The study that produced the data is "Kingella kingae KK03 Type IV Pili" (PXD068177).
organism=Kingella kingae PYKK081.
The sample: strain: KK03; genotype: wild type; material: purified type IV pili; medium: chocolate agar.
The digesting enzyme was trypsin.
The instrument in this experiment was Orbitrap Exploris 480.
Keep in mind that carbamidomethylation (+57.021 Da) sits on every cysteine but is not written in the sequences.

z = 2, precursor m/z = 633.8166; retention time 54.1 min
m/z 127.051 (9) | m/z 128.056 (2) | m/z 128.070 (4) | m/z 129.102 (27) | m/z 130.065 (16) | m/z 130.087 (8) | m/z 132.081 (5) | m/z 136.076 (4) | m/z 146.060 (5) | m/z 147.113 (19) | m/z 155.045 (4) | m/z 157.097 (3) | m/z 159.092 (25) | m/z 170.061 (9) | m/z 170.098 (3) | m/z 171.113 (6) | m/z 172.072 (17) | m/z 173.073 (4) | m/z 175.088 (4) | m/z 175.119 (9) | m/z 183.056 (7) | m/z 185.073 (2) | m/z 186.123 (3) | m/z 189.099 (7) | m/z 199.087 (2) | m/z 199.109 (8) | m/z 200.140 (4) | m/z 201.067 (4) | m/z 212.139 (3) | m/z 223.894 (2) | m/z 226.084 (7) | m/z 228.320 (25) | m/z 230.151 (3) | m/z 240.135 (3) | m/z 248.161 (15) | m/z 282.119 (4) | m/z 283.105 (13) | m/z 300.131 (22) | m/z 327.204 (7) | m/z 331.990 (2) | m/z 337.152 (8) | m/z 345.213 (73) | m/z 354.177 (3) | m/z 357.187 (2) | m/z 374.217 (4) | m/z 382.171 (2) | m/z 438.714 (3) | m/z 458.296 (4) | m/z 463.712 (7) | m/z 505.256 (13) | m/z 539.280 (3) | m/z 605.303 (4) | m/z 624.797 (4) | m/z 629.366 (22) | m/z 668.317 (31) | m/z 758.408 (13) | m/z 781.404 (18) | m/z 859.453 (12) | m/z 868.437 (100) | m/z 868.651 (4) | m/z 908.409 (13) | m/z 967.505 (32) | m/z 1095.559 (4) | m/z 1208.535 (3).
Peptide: GNQVSIYMQAR (99%)
Mods: none; Formula: C53H87N17O17S; Calculated mass: 1265.6187 Da; Precursor mass error: -0.0 ppm; Cleavages seen: 9 of 10; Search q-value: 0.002; From protein: Major pilin subunit (NCTC10529_01297, A0AAX2J5F9); Location: 97-107; Organism: Kingella kingae
Ion assignments: immonium Y = 136.076 | b2-NH3 = 155.045 | b2 = 172.072 | b2 13C = 173.073 | y1 = 175.119 | b3-H2O = 282.119 | b3-NH3 = 283.105 | b3 = 300.131 | y3-NH3 = 357.187 | y3 = 374.217 | b4-NH3 = 382.171 | y4 = 505.256 | y9-H2O^2 = 539.280 | y10^2 = 605.303 | y5 = 668.317 | y6 = 781.404 | y7 = 868.437 | y8 = 967.505 | y9 = 1095.559